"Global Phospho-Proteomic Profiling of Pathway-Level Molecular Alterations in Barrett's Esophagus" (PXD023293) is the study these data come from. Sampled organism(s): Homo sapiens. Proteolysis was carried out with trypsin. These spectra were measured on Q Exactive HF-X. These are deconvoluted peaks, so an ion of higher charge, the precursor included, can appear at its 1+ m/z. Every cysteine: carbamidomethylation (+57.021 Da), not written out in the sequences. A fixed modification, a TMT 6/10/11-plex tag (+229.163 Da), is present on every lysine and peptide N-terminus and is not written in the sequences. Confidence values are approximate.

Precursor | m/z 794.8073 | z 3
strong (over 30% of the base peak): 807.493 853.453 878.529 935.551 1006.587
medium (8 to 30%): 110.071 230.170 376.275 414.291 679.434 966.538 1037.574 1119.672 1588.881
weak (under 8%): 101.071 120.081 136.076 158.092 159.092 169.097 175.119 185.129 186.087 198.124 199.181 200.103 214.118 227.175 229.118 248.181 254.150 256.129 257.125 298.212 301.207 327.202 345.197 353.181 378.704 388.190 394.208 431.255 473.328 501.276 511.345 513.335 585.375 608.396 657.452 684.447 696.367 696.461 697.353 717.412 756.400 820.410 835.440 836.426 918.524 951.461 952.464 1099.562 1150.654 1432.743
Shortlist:
1. ALPPAQAGALLLALPPASPSAAR [near certain, 99%]
Error: +0.1 ppm; Matched intensity: 82%; Cleavages seen: 17 of 22; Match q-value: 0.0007; Source protein: Immunity-related GTPase family Q protein (IRGQ, Q8WZA9); Residues: 449-471; Taxon: Homo sapiens; Neutral mass: 2381.400 Da; Order taken from the database: P16-S18, P19-A22
Annotated peaks: 175.12 y1+ +R; 501.28 y5+; 756.40 y8+ +PAS; 378.70 y8++; 853.45 y9+ +P; 966.54 y10+ +L; 1037.57 y11+ +A; 1150.65 y12+ +L; 301.21 b1+ +A; 414.29 b2+ +L; 511.35 b3+ +P; 608.40 b4+ +P; 679.43 b5+ +A; 807.49 b6+ +Q; 878.53 b7+ +A; 935.55 b8+ +G; 1006.59 b9+ +A; 1119.67 b10+ +L; 158.09 y1-NH3+; 835.44 y9-H2O+; 836.43 y9-NH3+; 918.52 b8-NH3+; 169.10 int(PA); 185.13 int(AL); 199.18 int(LL-CO); 200.10 int(AQ); 227.18 int(LL); 256.13 int(PAS); 257.13 int(QAG); 298.21 int(ALL); 353.18 int(PPAS); 394.21 int(PPAQ); 101.07 immonium Q; 230.17 whole tag